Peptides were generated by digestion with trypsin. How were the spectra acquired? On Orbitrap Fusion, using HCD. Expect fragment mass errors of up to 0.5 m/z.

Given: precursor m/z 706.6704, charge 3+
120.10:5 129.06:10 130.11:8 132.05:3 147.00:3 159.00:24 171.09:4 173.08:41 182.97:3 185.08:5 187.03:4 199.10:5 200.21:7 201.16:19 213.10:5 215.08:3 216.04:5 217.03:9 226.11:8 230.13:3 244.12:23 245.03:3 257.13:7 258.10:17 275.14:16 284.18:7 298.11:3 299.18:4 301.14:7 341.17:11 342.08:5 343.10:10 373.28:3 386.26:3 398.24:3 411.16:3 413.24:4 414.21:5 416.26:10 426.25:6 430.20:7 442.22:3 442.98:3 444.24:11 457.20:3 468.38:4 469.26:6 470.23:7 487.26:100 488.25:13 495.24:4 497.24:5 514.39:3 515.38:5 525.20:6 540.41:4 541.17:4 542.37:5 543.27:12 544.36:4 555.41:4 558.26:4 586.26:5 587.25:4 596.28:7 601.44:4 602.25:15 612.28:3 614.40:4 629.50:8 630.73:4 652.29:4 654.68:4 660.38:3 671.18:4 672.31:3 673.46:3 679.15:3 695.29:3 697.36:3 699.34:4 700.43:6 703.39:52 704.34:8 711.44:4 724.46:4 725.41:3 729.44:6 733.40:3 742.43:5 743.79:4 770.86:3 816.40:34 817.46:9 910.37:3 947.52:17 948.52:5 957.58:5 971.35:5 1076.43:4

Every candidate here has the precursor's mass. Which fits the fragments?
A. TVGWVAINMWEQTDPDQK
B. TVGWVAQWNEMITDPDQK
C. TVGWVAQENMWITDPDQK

B, that is, TVGWVAQWNEMITDPDQK. Matched b and y ions: 12 for A, 15 for B and 13 for C.

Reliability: 99%
Fragment annotation:
* 487.26 = y4
* 703.39 = y6
* 173.08 = a2
* 816.40 = y7
* 159.00 = immonium W
* 244.12 = y4(2+)
* 201.16 = b2
* 947.52 = y8
* 258.10 = b3
* 275.14 = y2
* 602.25 = y5
* 488.25 = y4 M+1
* 543.27 = b5
* 444.24 = b4
* 129.06 = y1-18
* 416.26 = a4
* 817.46 = y7 M+1
* 704.34 = y6 M+1
* 470.23 = y4-17
* 257.13 = y2-18
* 469.26 = y4-18
* 426.25 = b4-18
* 948.52 = y8 M+1
* 742.43 = b7
* 1076.43 = y9
* 614.40 = b6
* 544.36 = b5 M+1
* 230.13 = a3